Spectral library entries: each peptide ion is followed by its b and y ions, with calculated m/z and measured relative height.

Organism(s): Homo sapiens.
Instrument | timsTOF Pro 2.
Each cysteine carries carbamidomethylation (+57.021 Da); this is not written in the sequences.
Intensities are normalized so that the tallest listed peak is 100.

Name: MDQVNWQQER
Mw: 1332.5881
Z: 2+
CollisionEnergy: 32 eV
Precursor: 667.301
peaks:
247.075: 21 [b2]
304.162: 26 [y2]
375.133: 55 [b3]
432.220: 14 [y3]
474.202: 23 [b4]
560.279: 30 [y4]
588.245: 26 [b5]
746.358: 100 [y5]
774.324: 25 [b6]
860.401: 56 [y6]
902.383: 19 [b7]
959.469: 19 [y7]
1087.528: 3 [y8]
1202.555: 4 [y9]

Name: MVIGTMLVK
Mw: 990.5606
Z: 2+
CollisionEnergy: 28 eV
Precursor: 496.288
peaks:
231.116: 16 [b2]
246.181: 16 [y2]
344.200: 15 [b3]
359.265: 12 [y3]
401.222: 8 [b4]
490.306: 9 [y4]
502.269: 12 [b5]
591.353: 10 [y5]
633.310: 4 [b6]
648.375: 55 [y6]
746.394: 6 [b7]
761.459: 100 [y7]
860.527: 22 [y8]

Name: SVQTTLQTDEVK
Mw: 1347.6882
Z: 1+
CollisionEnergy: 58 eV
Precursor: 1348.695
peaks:
246.181: 45 [y2]
490.251: 100 [y4]
517.262: 95 [b5]
591.298: 65 [y5]
630.346: 67 [b6]
719.357: 97 [y6]
758.404: 75 [b7]
832.441: 35 [y7]
859.452: 60 [b8]
933.489: 82 [y8]
974.479: 53 [b9]
1034.536: 33 [y9]
1103.521: 45 [b10]
1162.595: 63 [y10]
1202.590: 35 [b11]

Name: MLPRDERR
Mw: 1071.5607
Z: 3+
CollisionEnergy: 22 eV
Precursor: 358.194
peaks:
230.635: 100 [y3²⁺]
288.148: 52 [y4²⁺]
331.220: 50 [y2]
371.681: 51 [b6²⁺]
414.725: 58 [y6²⁺]
460.263: 23 [y3]
471.267: 53 [y7²⁺]
498.286: 33 [b4]
575.290: 20 [y4]
613.313: 93 [b5]
742.355: 28 [b6]

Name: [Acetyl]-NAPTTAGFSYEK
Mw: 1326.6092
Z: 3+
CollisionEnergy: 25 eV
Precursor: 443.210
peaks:
263.629: 91 [y4²⁺]
337.163: 91 [y5²⁺]
365.674: 87 [y6²⁺]
502.240: 13 [y9²⁺]
526.251: 38 [y4]
527.246: 72 [b5]
586.285: 18 [y11²⁺]
673.319: 62 [y5]
730.341: 100 [y6]

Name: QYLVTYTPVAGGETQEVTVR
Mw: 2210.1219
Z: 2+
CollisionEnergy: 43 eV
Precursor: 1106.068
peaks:
375.235: 80 [y3]
405.213: 59 [b3]
504.282: 32 [b4]
603.346: 85 [y5]
605.329: 67 [b5]
731.405: 27 [y6]
768.393: 73 [b6]
869.440: 100 [b7]
961.495: 11 [y8]
1018.516: 47 [y9]
1065.562: 59 [b9]
1075.538: 51 [y10]
1136.599: 51 [b10]
1146.575: 55 [y11]
1193.620: 12 [b11]
1245.643: 47 [y12]
1342.696: 25 [y13]
1443.744: 97 [y14]

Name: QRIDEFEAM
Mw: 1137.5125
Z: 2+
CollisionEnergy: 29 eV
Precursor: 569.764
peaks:
221.095: 31 [y2]
350.138: 8 [y3]
398.251: 2 [b3]
497.206: 12 [y4]
513.278: 16 [b4]
626.249: 8 [y5]
642.321: 36 [b5]
789.389: 29 [b6]
918.432: 100 [b7]
989.469: 21 [b8]
1010.461: 4 [y8]

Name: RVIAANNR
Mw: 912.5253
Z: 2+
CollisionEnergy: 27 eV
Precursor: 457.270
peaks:
440.298: 74 [b4]
474.242: 49 [y4]
511.335: 10 [b5]
545.279: 78 [y5]
625.378: 62 [b6]
658.363: 69 [y6]
739.421: 100 [b7]
757.432: 96 [y7]

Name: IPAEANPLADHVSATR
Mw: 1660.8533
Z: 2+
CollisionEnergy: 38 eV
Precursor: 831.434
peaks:
434.236: 78 [y4]
482.261: 70 [b5]
533.304: 75 [y5]
596.304: 88 [b6]
670.363: 73 [y6]
693.357: 40 [b7]
785.390: 54 [y7]
806.441: 56 [b8]
856.427: 10 [y8]
877.478: 27 [b9]
969.511: 11 [y9]
992.505: 100 [b10]
1066.564: 45 [y10]
1180.607: 12 [y11]
1251.644: 22 [y12]
1451.724: 26 [y14]

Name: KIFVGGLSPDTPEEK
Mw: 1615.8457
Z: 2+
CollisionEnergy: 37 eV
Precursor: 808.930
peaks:
242.186: 65 [b2]
276.155: 100 [y2]
488.323: 64 [b4]
502.251: 86 [y4]
603.298: 35 [y5]
715.450: 57 [b7]
802.482: 15 [b8]
815.378: 67 [y7]
902.410: 54 [y8]
1072.516: 63 [y10]
1115.609: 74 [b11]
1129.537: 60 [y11]
1228.606: 25 [y12]
1375.674: 24 [y13]
1488.758: 25 [y14]

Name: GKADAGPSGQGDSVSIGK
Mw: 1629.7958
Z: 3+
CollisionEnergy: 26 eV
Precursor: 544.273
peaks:
317.218: 51 [y3]
372.188: 100 [b4]
404.250: 21 [y4]
435.209: 87 [b10²⁺]
443.225: 94 [b5]
445.733: 10 [y9²⁺]
463.720: 58 [b11²⁺]
500.246: 52 [b6]
503.319: 94 [y5]
564.749: 51 [b13²⁺]
566.286: 52 [y12²⁺]
590.351: 37 [y6]
630.315: 50 [y14²⁺]
684.331: 95 [b8]
705.378: 18 [y7]
723.347: 76 [y16²⁺]
741.353: 60 [b9]
762.399: 83 [y8]
869.411: 43 [b10]
890.458: 24 [y9]
947.479: 10 [y10]
1034.511: 10 [y11]

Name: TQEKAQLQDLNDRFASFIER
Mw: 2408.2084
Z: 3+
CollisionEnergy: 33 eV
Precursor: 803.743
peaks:
487.251: 58 [b4]
513.280: 46 [y8²⁺]
558.288: 53 [b5]
564.314: 51 [y4]
570.793: 83 [y9²⁺]
684.357: 25 [y11²⁺]
722.383: 57 [y6]
741.870: 75 [y12²⁺]
799.431: 21 [b7]
805.900: 85 [y13²⁺]
869.452: 25 [y7]
926.471: 40 [y15²⁺]
927.489: 53 [b8]
961.990: 100 [y16²⁺]
1026.037: 45 [y17²⁺]
1042.516: 42 [b9]
1053.534: 56 [b18²⁺]
1090.558: 24 [y18²⁺]

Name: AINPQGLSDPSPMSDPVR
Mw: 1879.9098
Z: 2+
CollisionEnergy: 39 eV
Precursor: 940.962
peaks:
371.240: 80 [y3]
396.224: 100 [b4]
524.283: 73 [b5]
573.299: 45 [y5]
581.304: 95 [b6]
694.388: 80 [b7]
781.420: 18 [b8]
801.392: 75 [y7]
888.424: 48 [y8]
896.447: 92 [b9]
985.477: 88 [y9]
1080.532: 65 [b11]
1100.504: 40 [y10]
1187.536: 57 [y11]
1308.625: 45 [b13]
1357.642: 18 [y13]